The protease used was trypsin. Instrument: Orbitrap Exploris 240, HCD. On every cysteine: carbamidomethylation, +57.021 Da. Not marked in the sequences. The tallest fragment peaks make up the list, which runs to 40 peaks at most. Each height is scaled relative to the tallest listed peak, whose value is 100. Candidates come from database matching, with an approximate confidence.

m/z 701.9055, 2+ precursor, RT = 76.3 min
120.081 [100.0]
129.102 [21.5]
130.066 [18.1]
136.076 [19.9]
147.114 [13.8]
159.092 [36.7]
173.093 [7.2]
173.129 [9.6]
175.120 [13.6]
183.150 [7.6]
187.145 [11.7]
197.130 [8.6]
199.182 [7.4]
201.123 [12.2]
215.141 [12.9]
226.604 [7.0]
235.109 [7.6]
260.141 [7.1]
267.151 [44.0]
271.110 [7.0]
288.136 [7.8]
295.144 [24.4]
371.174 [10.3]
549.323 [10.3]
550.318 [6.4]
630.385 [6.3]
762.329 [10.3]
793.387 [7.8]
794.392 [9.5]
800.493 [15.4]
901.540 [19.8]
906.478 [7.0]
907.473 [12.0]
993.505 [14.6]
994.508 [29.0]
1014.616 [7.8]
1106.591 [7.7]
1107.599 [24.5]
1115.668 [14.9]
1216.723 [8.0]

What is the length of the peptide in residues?
12 residues.

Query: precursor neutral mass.
With 1.00728 as the proton mass, (m/z − 1.00728) × 2 = 1401.796 Da.

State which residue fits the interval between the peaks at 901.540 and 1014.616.
The interval measures 113.076 and matches leucine or isoleucine (L/I), residue mass 113.084.

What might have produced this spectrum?
WTTLTGLLEQLK
Estimated probability: 99%

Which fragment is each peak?
y1-H2O+: 129.102
y1+: 147.114
immonium W: 159.092
a2+: 260.141
b2+: 288.136
b3-H2O+: 371.174
y5+: 630.385
y7+: 800.493
y8+: 901.540
y9+: 1014.616
y10+: 1115.668
y11+: 1216.723
Probably co-isolated: FFLSLEDNIFR (2+, m/z 700.87): y1+ 175.120, b2+ 295.144, y6+ 793.387, y7+ 906.478, y8+ 993.505, y9+ 1106.591